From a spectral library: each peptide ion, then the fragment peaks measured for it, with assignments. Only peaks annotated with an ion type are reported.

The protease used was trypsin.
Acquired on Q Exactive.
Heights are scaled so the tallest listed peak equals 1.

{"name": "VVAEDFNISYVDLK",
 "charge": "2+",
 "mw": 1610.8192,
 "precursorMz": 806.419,
 "MZ": [120.08,129.10,130.09,136.08,147.11,171.11,171.15,173.09,199.14,201.09,228.13,242.19,245.08,251.10,260.20,262.12,270.18,300.16,316.11,332.16,350.17,375.22,377.15,378.17,415.18,463.18,465.20,474.29,490.23,637.36,706.38,724.39,837.47,934.49,951.52,1098.59,1213.61,1342.65,1413.69],
 "h": [0.12,0.12,0.08,0.17,0.15,0.08,1.00,0.09,0.69,0.13,0.07,0.05,0.06,0.07,0.28,0.09,0.18,0.05,0.19,0.07,0.04,0.23,0.11,0.05,0.05,0.05,0.13,0.19,0.04,0.28,0.08,0.83,0.37,0.06,0.32,0.27,0.41,0.23,0.55],
 "assignment": ["imm F","y1-H2O","y1-NH3","imm Y","y1","internal VA","a2","internal AE-CO","b2","internal AE","internal NI","a3","internal ED","internal SY","y2","internal FN","b3","internal VAE","internal AED","internal SYV-H2O","internal SYV","y3","internal DFN","internal YVD","internal VAED","internal AEDF","internal SYVD","y4","internal DFNI","y5","y6-H2O","y6","y7","y8-NH3","y8","y9","y10","y11","y12"]}
Match confidence: 99%

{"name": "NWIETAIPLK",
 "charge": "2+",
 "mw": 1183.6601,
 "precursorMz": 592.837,
 "MZ": [102.06,129.10,130.09,147.11,159.09,173.09,183.15,211.14,215.14,242.19,243.13,260.20,273.13,283.12,284.10,301.13,326.17,339.24,344.18,357.25,414.21,470.33,642.42,753.45,771.46,884.55],
 "h": [0.02,0.15,0.08,0.25,0.33,0.04,0.17,0.17,0.01,0.02,0.05,0.10,0.70,0.07,0.09,0.22,0.02,0.02,0.06,1.00,0.08,0.09,0.07,0.02,0.14,0.15],
 "assignment": ["imm E","y1-H2O","y1-NH3","y1","imm W","internal TA","internal IP-CO","internal IP","internal IE-CO","y2-H2O","internal IE","y2","a2","b2-H2O","b2-NH3","b2","internal IET-H2O","y3-H2O","internal IET","y3","b3","y4","y6","y7-H2O","y7","y8"]}
Match confidence: 99%